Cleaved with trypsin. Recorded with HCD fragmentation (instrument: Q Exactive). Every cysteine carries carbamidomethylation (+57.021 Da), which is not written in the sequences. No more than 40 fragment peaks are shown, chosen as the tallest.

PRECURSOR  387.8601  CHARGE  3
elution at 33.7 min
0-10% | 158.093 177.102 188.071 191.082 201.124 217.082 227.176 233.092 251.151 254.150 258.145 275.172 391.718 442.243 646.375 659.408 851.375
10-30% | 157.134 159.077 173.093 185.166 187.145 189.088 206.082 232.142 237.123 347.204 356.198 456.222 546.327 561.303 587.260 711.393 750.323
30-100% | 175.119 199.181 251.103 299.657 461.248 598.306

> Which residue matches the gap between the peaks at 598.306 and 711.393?
The residue mass of leucine or isoleucine (L/I) is 113.084, which matches the gap of 113.087.

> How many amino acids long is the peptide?
10 residues long.

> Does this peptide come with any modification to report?
No reportable modification.

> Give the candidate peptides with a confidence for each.
* DYTALHNATR (confidence 0.99)

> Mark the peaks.
y_1 at 175.119, y_3 at 347.204, y_4 at 461.248, y_5 at 598.306, y_5^2+ at 299.657, y_6 at 711.393, y_6^2+ at 356.198, y_7^2+ at 391.718, y_8^2+ at 442.243, y_1-NH3 at 158.093, a_2 at 251.103, internal TA at 173.093, internal LH at 251.151

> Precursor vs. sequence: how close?
The theoretical m/z is 387.8598, which gives an error of +0.9 ppm.

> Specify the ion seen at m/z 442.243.
For m/z 442.243, the assignment is y_8^2+: the last 8 residues (TALHNATR), charge 2+.

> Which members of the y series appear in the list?
y1, y3, y4, y5, y6, y7 and y8.

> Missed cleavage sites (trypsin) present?
No site was missed.